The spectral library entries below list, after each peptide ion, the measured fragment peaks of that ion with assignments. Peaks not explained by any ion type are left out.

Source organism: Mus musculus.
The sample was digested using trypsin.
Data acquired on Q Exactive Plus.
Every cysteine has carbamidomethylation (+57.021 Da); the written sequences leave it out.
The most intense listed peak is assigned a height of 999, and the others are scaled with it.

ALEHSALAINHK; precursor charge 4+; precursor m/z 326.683
```text
102.06:47 [Imm-E]
110.07:999 [Imm-H]
129.10:255 [y1-H2O]
130.09:110 [y1-NH3]
147.11:171 [y1]
157.13:972 [a2]
185.13:169 [b2]
224.11:45 [internal NH-CO]
225.10:109 [internal HS]
249.10:197 [internal EH-H2O]
252.11:450 [internal NH]
256.15:48 [y4^2]
266.16:186 [y2-H2O]
267.11:294 [internal EH]
284.17:379 [y2]
291.67:49 [y5^2]
336.13:217 [internal EHS-H2O]
354.14:94 [internal EHS]
365.19:135 [internal INH]
381.19:313 [y3-NH3]
398.21:558 [y3]
425.18:199 [internal EHSA]
436.23:55 [internal AINH]
494.27:134 [y4-NH3]
510.27:107 [a5]
511.30:367 [y4]
520.25:372 [b5-H2O]
538.26:417 [b5]
565.31:96 [y5-NH3]
582.33:479 [y5]
591.29:104 [b6-H2O]
609.30:214 [b6]
722.38:131 [b7]
```
Confidence: secure

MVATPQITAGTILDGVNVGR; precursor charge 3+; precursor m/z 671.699
```text
173.09:54 [internal AT]
175.12:87 [y1]
203.12:566 [a2]
226.12:516 [internal PQ]
231.12:294 [b2]
232.14:57 [y2]
242.15:72 [internal QI]
272.16:74 [internal VAT]
302.15:123 [b3]
339.20:120 [internal PQI]
369.21:63 [internal VATP]
403.20:226 [b4]
440.25:61 [internal TPQI]
445.25:274 [y4]
544.32:91 [y5]
601.34:999 [y6]
628.31:94 [b6]
716.37:926 [y7]
741.40:69 [b7]
829.45:952 [y8]
942.53:70 [y9]
1082.60:95 [y11-H2O]
1100.61:196 [y11]
1254.68:73 [y13-H2O]
1272.69:102 [y13]
```
Confidence: secure

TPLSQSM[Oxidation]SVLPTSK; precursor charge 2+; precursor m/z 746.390
```text
129.10:205 [y1-H2O]
130.09:37 [y1-NH3]
147.11:128 [y1]
171.11:260 [a2]
183.15:137 [internal PL-CO]
199.11:254 [b2]
211.14:110 [internal PL]
216.13:60 [y2-H2O]
234.14:214 [y2]
294.18:58 [b3-H2O]
312.19:202 [b3]
335.19:50 [y3]
399.23:54 [b4]
414.23:176 [y4-H2O]
432.24:999 [y4]
509.27:51 [b5-H2O]
527.28:45 [b5]
545.33:207 [y5]
695.86:120 [y13^2]
714.39:59 [p-CH4SO^2]
731.43:55 [y7]
814.47:37 [y8-CH4SO]
947.46:54 [b9]
965.49:115 [y9]
1043.49:34 [b10-NH3]
1180.58:217 [y11]
1293.66:54 [y12]
```
Confidence: secure

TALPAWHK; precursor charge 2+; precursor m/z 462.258
```text
70.07:230 [Imm-P]
74.06:100 [a1]
84.08:170 [Imm-K-NH3]
86.10:999 [Imm-L/I]
110.07:182 [Imm-H]
129.10:171 [y1-H2O]
130.09:109 [y1-NH3]
145.10:245 [a2]
147.11:176 [y1]
159.09:32 [Imm-W]
169.10:35 [internal PA]
173.09:439 [b2]
266.16:69 [y2-H2O]
284.17:105 [y2]
319.67:82 [y5^2]
324.14:33 [internal WH]
355.17:40 [internal PAW]
470.25:48 [y3]
492.23:50 [internal PAWH]
541.29:39 [y4]
638.34:220 [y5]
751.42:44 [y6]
```
Confidence: secure